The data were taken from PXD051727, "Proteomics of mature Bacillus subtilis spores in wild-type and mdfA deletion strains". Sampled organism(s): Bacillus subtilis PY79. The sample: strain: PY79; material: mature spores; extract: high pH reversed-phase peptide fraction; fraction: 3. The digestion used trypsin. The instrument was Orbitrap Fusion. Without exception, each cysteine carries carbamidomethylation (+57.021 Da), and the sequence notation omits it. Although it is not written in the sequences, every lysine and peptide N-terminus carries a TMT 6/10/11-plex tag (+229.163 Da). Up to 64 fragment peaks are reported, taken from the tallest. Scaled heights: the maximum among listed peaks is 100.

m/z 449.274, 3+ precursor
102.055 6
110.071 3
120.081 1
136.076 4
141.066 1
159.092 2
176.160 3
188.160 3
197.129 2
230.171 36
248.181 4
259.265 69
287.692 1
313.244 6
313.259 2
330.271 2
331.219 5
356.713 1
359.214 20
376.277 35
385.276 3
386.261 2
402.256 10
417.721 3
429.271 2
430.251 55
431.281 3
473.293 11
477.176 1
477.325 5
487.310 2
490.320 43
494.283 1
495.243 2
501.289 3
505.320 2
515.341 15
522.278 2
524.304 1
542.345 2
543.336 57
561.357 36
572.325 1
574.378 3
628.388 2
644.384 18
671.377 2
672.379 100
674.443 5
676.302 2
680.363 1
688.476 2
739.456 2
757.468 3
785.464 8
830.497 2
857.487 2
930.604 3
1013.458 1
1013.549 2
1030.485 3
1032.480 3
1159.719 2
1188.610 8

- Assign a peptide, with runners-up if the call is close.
  EAIEIANK (confidence 99%)

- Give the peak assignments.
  {"376.277": "y1 +K", "490.320": "y2 +N", "561.357": "y3 +A", "674.443": "y4 +I", "359.214": "b1 +E", "430.251": "b2 +A", "543.336": "b3 +I", "672.379": "b4 +E", "785.464": "b5 +I", "473.293": "y2-17", "331.219": "a1", "402.256": "a2", "515.341": "a3", "644.384": "a4", "757.468": "a5", "102.055": "E immonium", "230.171": "cleaved tag"}

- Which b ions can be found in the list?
  b1, b2, b3, b4 and b5.

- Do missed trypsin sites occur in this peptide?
  Zero missed sites.

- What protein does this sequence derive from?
  Malonate-semialdehyde dehydrogenase (iolA, P42412), residues 398 to 405.